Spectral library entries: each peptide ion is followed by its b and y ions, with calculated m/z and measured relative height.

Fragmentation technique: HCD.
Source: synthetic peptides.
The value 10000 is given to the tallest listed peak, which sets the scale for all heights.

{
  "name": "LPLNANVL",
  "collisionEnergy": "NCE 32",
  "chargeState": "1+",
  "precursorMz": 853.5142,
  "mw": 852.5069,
  "peakList": [[211.144, 7529, "b2"], [324.228, 2588, "b3"], [438.271, 7646, "b4"], [509.308, 7529, "b5"], [623.351, 10000, "b6"], [722.420, 8354, "b7"], [740.430, 3530, "y7"]]
}

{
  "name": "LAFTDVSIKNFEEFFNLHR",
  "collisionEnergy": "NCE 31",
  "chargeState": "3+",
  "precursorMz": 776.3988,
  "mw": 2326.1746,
  "peakList": [[175.119, 5498, "y1"], [185.128, 10000, "b2"], [312.178, 2200, "y2"], [332.197, 2400, "b3"], [343.690, 800, "y5²⁺"], [417.224, 700, "y6²⁺"], [425.262, 1100, "y3"], [539.305, 5098, "y4"], [546.267, 600, "y8²⁺"], [548.271, 1000, "b5"], [686.373, 7598, "y5"], [740.870, 4900, "y11²⁺"], [797.412, 2100, "y12²⁺"], [833.442, 6401, "y6"], [840.928, 6499, "y13²⁺"], [890.462, 3999, "y14²⁺"], [947.976, 6299, "y15²⁺"], [962.484, 6201, "y7"], [998.500, 7402, "y16²⁺"], [1072.034, 7998, "y17²⁺"], [1091.527, 3301, "y8"], [1107.553, 4399, "y18²⁺"], [1238.595, 1100, "y9"], [1352.638, 4399, "y10"], [1480.733, 1000, "y11"]]
}

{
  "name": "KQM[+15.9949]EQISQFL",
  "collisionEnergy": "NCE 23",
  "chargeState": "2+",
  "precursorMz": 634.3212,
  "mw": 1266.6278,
  "peakList": [[132.102, 893, "y1"], [279.170, 6606, "y2"], [331.152, 179, "b5²⁺"], [387.694, 1250, "b6²⁺"], [404.196, 357, "b3"], [407.229, 714, "y3"], [431.210, 1071, "b7²⁺"], [494.261, 1428, "y4"], [495.240, 1608, "b8²⁺"], [533.239, 357, "b4"], [568.774, 5713, "b9²⁺"], [607.345, 357, "y5"], [661.297, 1428, "b5"], [774.381, 5356, "b6"], [861.413, 1964, "b7"], [989.472, 10000, "b8"], [1136.541, 1428, "b9"]]
}

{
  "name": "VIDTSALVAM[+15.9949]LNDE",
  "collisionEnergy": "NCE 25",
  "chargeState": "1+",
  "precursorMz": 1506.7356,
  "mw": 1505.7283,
  "peakList": [[377.130, 500, "y3"], [429.234, 300, "b4"], [490.214, 1400, "y4"], [516.266, 200, "b5"], [587.304, 7700, "b6"], [637.250, 2300, "y5"], [700.388, 9600, "b7"], [708.287, 6001, "y6"], [799.456, 10000, "b8"], [807.355, 4399, "y7"], [870.493, 7002, "b9"], [920.439, 2800, "y8"], [991.477, 1000, "y9"], [1017.529, 6499, "b10"], [1078.509, 600, "y10"], [1130.613, 3601, "b11"], [1179.556, 500, "y11"], [1244.656, 800, "b12"], [1294.583, 400, "y12"], [1359.682, 1000, "b13"]]
}

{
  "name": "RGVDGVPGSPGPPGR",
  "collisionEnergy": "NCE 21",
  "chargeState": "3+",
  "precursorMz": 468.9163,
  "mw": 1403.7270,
  "peakList": [[213.627, 800, "y4²⁺"], [290.664, 7700, "y6²⁺"], [292.661, 200, "b6²⁺"], [329.193, 200, "y3"], [334.180, 700, "y7²⁺"], [341.188, 200, "b7²⁺"], [369.698, 300, "b8²⁺"], [411.217, 9399, "y9²⁺"], [413.214, 600, "b9²⁺"], [426.246, 1200, "y4"], [428.225, 200, "b4"], [483.267, 1200, "y5"], [485.247, 1801, "b5"], [490.251, 100, "b11²⁺"], [580.320, 5200, "y6"], [584.315, 10000, "b6"], [667.352, 300, "y7"], [724.374, 700, "y8"], [738.389, 1000, "b8"], [821.426, 1100, "y9"], [825.421, 3000, "b9"]]
}

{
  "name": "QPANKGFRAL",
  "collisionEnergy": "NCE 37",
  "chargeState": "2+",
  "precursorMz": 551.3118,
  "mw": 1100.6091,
  "peakList": [[132.102, 1300, "y1"], [203.139, 500, "y2"], [226.119, 1899, "b2"], [297.156, 900, "b3"], [346.216, 700, "y6²⁺"], [359.240, 800, "y3"], [403.238, 400, "y7²⁺"], [438.756, 400, "y8²⁺"], [450.246, 1000, "b8²⁺"], [485.764, 3501, "b9²⁺"], [487.283, 800, "y9²⁺"], [506.309, 1700, "y4"], [563.330, 10000, "y5"], [691.425, 3601, "y6"], [805.468, 2600, "y7"], [876.505, 6201, "y8"], [973.558, 400, "y9"]]
}

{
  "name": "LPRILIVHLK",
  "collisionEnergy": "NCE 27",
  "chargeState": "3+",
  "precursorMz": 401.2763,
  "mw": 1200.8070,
  "peakList": [[147.113, 600, "y1"], [199.132, 200, "y3²⁺"], [248.666, 200, "y4²⁺"], [260.197, 900, "y2"], [297.210, 200, "b5²⁺"], [305.208, 100, "y5²⁺"], [367.245, 200, "b3"], [397.256, 800, "y3"], [471.816, 800, "b8²⁺"], [480.329, 900, "b4"], [496.324, 1500, "y4"], [544.869, 10000, "y9²⁺"], [593.413, 1600, "b5"], [609.408, 800, "y5"], [706.497, 500, "b6"], [805.566, 300, "b7"], [942.625, 200, "b8"]]
}

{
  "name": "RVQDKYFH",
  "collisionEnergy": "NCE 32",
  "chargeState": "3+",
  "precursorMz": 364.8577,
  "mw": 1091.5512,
  "peakList": [[156.077, 10000, "y1"], [192.621, 100, "b3²⁺"], [256.177, 3401, "b2"], [297.655, 200, "y4²⁺"], [303.145, 3201, "y2"], [384.235, 2000, "b3"], [395.714, 700, "b6²⁺"], [466.208, 1700, "y3"], [499.262, 3501, "b4"], [594.303, 300, "y4"], [627.357, 1100, "b5"], [709.330, 100, "y5"]]
}

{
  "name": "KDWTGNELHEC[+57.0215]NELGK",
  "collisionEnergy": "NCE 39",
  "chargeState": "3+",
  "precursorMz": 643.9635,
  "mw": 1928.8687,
  "peakList": [[147.113, 4708, "y1"], [204.134, 10000, "y2"], [244.129, 1961, "b2"], [317.218, 3139, "y3"], [430.208, 588, "b3"], [446.261, 785, "y4"], [493.722, 1177, "y8²⁺"], [531.256, 392, "b4"], [550.264, 196, "y9²⁺"], [560.304, 588, "y5"], [605.778, 785, "b10²⁺"], [671.806, 392, "y11²⁺"], [702.321, 588, "b6"], [720.334, 2158, "y6"], [742.815, 981, "b12²⁺"], [750.841, 392, "y13²⁺"], [807.336, 196, "b13²⁺"], [831.363, 1373, "b7"], [849.377, 2158, "y7"], [944.447, 981, "b8"], [986.436, 2354, "y8"], [1081.506, 392, "b9"], [1099.520, 588, "y9"], [1210.549, 196, "b10"], [1342.606, 196, "y11"], [1399.627, 392, "y12"], [1500.675, 196, "y13"]]
}